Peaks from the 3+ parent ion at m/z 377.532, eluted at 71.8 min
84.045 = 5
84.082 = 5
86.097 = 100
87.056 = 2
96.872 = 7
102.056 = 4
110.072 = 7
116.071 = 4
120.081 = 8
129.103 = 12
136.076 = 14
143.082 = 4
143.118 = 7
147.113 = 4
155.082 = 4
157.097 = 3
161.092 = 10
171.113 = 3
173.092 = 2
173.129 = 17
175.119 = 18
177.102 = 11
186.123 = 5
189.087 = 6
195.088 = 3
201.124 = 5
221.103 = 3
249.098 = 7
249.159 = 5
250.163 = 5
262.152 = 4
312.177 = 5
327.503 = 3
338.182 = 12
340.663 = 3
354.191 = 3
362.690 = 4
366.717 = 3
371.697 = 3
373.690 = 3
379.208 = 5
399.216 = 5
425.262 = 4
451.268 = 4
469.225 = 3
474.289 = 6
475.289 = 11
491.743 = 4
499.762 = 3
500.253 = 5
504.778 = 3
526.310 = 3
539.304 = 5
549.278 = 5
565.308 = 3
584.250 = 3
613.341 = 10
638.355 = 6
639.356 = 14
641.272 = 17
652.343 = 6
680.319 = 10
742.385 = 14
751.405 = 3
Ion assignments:
y1 175.119
y2 312.177
y3 425.262
y4 526.310
y5 613.341
y6 742.385
y6^2 371.697
b2 189.087
y6-H2O^2 362.690
a2 161.092
E-H2O immonium 84.045
L/I immonium 86.097
E immonium 102.056
H immonium 110.072
Candidate: TSSIESTLHR
Conf.: almost certain
Alternatives: n/a
Mods: none; Calculated mass: 1129.5728 Da; Share of listed intensity explained: 40%; Backbone bonds with an ion: 7 of 9; Neutral mass: 1129.574 Da

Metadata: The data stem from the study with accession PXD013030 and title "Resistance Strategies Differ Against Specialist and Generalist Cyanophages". The sample: organism: Synechococcus; treatment: cyanophage infection. Enzyme: trypsin. Instrument = Q Exactive; fragmentation = HCD.